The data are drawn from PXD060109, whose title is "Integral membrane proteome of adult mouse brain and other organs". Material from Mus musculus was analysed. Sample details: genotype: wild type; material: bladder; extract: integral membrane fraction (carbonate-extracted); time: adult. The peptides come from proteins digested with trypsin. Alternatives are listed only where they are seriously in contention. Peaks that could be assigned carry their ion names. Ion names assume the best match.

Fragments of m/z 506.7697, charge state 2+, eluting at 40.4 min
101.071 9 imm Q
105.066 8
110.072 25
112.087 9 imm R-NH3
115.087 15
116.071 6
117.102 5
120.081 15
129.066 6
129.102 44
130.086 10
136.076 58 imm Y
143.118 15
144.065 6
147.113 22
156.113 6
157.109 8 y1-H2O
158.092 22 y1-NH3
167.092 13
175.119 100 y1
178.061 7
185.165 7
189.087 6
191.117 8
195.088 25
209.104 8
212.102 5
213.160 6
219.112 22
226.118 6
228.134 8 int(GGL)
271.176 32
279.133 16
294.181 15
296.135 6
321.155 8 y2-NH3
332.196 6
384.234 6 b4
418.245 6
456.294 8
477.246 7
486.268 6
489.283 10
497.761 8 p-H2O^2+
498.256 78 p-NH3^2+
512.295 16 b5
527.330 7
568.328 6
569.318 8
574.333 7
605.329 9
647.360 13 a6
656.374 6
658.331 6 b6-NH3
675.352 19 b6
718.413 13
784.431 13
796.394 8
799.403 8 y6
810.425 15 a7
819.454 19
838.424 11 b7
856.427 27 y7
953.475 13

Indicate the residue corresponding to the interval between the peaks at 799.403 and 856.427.
A residue mass of 57.021, that of glycine (G), matches the observed gap of 57.024.

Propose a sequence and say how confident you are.
* RGGLQYYR (confident, 99%)